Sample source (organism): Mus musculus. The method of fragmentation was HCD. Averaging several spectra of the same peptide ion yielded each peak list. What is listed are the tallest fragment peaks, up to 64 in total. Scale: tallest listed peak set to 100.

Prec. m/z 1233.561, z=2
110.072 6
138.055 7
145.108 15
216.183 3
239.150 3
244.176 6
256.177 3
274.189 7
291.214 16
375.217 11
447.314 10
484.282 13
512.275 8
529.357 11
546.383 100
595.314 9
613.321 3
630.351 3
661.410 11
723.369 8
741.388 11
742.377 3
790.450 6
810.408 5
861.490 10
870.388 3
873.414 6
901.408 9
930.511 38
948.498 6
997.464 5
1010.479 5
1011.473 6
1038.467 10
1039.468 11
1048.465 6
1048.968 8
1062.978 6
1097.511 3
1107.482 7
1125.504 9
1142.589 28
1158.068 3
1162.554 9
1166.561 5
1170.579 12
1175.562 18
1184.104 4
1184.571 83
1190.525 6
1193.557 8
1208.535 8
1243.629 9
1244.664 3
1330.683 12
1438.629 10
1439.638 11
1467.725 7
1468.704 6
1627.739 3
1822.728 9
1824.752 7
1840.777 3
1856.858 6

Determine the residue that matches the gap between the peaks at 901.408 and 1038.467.
Gap: 137.059 | Match: histidine (H) | Residue mass: 137.059

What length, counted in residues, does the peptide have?
The peptide has 18 residues.

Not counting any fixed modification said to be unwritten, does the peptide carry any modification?
Yes, it carries an iTRAQ 4-plex tag on the N-terminus, carbamidomethylation on C6, phosphorylation on S12 and an iTRAQ 4-plex tag on K18.

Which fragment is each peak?
110.07,imm(H)
145.11,cleaved tag
216.18,a1
244.18,b1
256.18,internal VR
274.19,y1-NH3
291.21,y1
375.22,b2
447.31,y2
484.28,a3
512.28,b3
529.36,y3-NH3
546.38,y3
595.31,b4-H2O
613.32,b4
661.41,y4
723.37,b5-H2O
741.39,b5
790.45,y5
861.49,y6
873.41,a6
901.41,b6
930.51,y7-H3PO4
997.46,y16-H3PO4++
1010.48,y7-H2O
1011.47,y7-H2O isotope
1038.47,b7
1039.47,b17-H3PO4++
1062.98,y17-H3PO4++
1097.51,a8
1107.48,b8-H2O
1125.50,b8
1142.59,y9-H3PO4
1184.57,precursor-H3PO4++
1208.54,b9-H2O
1243.63,y10-H3PO4
1330.68,y11-H3PO4
1438.63,b11
1439.64,b11 isotope
1467.73,y12-H3PO4
1468.70,y12-H3PO4 isotope
1627.74,y13-H3PO4
1856.86,y15-H3PO4

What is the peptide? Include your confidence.
(itraq4)-VMHTQC(cam)HSTPDS(ph)AEDVRK(itraq4) 98%

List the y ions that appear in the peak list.
y1, y2, y3, y4, y5 and y6.